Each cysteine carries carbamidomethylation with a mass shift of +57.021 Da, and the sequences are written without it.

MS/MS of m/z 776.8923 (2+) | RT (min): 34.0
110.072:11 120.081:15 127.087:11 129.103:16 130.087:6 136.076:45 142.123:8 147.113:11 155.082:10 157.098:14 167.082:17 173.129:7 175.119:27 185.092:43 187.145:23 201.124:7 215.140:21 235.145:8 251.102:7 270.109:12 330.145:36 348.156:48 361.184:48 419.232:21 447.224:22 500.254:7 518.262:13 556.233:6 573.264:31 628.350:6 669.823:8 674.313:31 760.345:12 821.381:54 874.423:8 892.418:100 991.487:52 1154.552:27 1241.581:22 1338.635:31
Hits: {"ITPSYVAFTPDGER": "99%"}
Modified residues: none
Molecular formula: C70H105N17O23
Monoisotopic mass: 1551.7569 Da
Bond coverage: 10 of 13
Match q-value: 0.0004
Measured neutral mass: 1551.770 Da
Ion assignments: 175.119 (y1) | 361.184 (y3) | 573.264 (y5) | 674.313 (y6) | 821.381 (y7) | 892.418 (y8) | 991.487 (y9) | 1154.552 (y10) | 1241.581 (y11) | 1338.635 (y12) | 669.823 (y12++) | 215.140 (b2) | 556.233 (y5-NH3) | 187.145 (a2) | 157.098 (internal-PS-CO) | 167.082 (internal-PS-H2O) | 185.092 (internal-PS) | 251.102 (internal-SY) | 270.109 (internal-PDG) | 330.145 (internal-PSY-H2O) | 348.156 (internal-PSY) | 419.232 (internal-VAFT) | 447.224 (internal-PSYV) | 518.262 (internal-PSYVA) | 120.081 (Imm-F) | 136.076 (Imm-Y)

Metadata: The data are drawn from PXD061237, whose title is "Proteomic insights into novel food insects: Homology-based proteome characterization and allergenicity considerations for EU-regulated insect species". Six edible insect species were profiled by nanoflow LC-MS/MS to build homology-based protein databases and detect allergens. The design compares species rather than treatments. The sample: material: dried whole insect powder. Proteolysis was carried out with trypsin. Instrument | Q Exactive HF.